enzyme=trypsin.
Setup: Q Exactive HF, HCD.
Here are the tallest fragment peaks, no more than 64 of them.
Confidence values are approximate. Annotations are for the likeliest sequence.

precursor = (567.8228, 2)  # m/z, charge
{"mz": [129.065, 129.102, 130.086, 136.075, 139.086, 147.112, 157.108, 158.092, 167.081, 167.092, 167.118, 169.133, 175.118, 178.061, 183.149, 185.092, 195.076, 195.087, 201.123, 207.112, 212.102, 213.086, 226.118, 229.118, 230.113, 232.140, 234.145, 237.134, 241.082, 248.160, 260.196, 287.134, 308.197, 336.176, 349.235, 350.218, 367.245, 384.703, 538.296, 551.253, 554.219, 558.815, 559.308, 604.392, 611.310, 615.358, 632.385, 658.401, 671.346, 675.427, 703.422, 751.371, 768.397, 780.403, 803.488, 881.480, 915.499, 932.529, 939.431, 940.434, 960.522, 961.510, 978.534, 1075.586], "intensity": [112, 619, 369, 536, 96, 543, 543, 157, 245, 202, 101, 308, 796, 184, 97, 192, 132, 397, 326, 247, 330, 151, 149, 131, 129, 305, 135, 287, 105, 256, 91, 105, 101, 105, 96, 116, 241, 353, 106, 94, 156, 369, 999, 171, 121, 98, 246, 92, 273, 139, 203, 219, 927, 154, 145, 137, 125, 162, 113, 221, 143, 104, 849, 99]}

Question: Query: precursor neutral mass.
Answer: 1133.631 Da, where the mass equals 2 times (m/z − 1.00728).

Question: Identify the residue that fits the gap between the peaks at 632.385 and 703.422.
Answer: That is a gap of 71.037, so it matches alanine (A) (residue mass 71.037).

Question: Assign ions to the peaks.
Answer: y(1)-18 157.108, y(1)-17 158.092, y(1) 175.118, b(2)-17 237.134, y(2)-17 287.134, int(PLP) 308.197, y(6)^2 336.176, b(3)-18 349.235, b(3)-17 350.218, b(3) 367.245, y(7)^2 384.703, precursor-18^2 558.815, precursor-17^2 559.308, a(6) 604.392, b(6)-17 615.358, b(6) 632.385, y(6) 671.346, a(7) 675.427, b(7) 703.422, y(7)-17 751.371, y(7) 768.397, y(8) 881.480, a(9) 932.529, b(9) 960.522, y(9)-17 961.510, y(9) 978.534

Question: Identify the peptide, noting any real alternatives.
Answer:
1. RPLPPAAQER, probability 0.99